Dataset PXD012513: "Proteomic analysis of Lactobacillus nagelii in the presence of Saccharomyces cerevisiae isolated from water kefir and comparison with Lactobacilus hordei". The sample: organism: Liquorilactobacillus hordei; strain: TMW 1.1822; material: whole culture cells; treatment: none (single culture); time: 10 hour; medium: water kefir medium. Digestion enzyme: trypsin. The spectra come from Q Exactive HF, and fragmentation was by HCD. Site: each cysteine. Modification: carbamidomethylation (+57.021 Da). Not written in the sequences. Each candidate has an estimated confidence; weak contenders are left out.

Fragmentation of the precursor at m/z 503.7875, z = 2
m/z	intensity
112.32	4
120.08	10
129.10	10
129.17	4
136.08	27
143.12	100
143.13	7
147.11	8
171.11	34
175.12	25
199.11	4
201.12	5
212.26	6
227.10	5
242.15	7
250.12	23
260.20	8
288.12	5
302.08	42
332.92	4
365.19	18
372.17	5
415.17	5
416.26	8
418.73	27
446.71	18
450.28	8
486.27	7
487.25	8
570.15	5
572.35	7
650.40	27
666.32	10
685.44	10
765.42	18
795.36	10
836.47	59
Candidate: GIADTVFKR
Probability: 99%
Mods: none | Calculated monoisotopic mass: 1005.5607 Da | Precursor mass error: -0.3 ppm | Share of listed intensity explained: 55% | Order taken from the database: G1-I2, T5-V6, F7-K8
Fragment annotation:
imm(F): 120.08
a2: 143.12
b2: 171.11
y1: 175.12
TV internal: 201.12
b3: 242.15
ADT internal: 288.12
y7^2: 418.73
y3: 450.28
y5: 650.40
y6: 765.42
y7: 836.47